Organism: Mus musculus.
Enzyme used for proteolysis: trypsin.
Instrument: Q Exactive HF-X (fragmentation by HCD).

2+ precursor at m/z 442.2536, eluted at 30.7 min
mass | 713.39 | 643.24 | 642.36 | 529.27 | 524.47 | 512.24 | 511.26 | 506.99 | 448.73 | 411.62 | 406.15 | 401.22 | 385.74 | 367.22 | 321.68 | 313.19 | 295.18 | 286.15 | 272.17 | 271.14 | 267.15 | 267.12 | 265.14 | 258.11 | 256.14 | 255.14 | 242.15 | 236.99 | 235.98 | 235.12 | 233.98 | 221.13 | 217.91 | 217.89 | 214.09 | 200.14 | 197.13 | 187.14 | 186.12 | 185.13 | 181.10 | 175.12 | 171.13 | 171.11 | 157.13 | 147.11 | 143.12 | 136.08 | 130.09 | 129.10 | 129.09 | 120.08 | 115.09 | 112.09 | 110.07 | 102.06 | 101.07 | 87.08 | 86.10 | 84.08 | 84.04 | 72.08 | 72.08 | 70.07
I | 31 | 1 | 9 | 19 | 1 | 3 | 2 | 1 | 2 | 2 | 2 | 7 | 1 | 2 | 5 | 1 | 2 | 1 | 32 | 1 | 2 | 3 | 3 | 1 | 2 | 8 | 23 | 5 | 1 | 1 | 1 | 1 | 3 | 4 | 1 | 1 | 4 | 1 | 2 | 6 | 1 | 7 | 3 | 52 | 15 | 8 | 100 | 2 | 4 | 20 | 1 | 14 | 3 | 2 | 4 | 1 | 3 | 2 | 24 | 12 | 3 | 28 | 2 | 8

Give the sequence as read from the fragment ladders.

The precursor ion (m/z 442.2536, charge 2+) has a neutral mass of 882.493 Da.

The y ladder begins at 19.018 (water plus a proton) and is read from the C-terminus:
y1 175.12: +156.10 = R
y2 272.17: +97.05 = P
y3 401.22: +129.05 = E
y4 529.27: +128.05 = Q
y5 642.36: +113.09 = L/I
y6 713.39: +71.03 = A
MH+ exceeds the last y ion by 170.11, corresponding to possibly A + V, or G + L/I

b ions in order from the N-terminus, measured from a proton (1.007):
b2 171.11: +170.10 = possibly A + V, or G + L/I
b3 242.15: +71.04 = A

So far the sequence reads {170.10}ALQEPR, with masses in place of the unread parts. Leu and Ile weigh the same, so both are written L.

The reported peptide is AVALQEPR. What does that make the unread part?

Gap 170.10 -> AV (170.106)
Its calculated mass is 882.492 Da, and the precursor gives 882.493.

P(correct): 0.99
Labelled peaks: immonium P = 70.07, immonium V = 72.08, immonium E-H2O = 84.04, immonium L/I = 86.10, immonium Q = 101.07, immonium E = 102.06, immonium R-NH3 = 112.09, a2 = 143.12, internal AL-CO = 157.13, b2 = 171.11, y1 = 175.12, internal AL = 185.13, b3 = 242.15, y2-NH3 = 255.14, y4-H2O^2+ = 256.14, internal QE = 258.11, y4^2+ = 265.14, y2 = 272.17, internal ALQ = 313.19, y5^2+ = 321.68, y3 = 401.22, y4-H2O = 511.26, y4-NH3 = 512.24, y4 = 529.27, y5 = 642.36, y6 = 713.39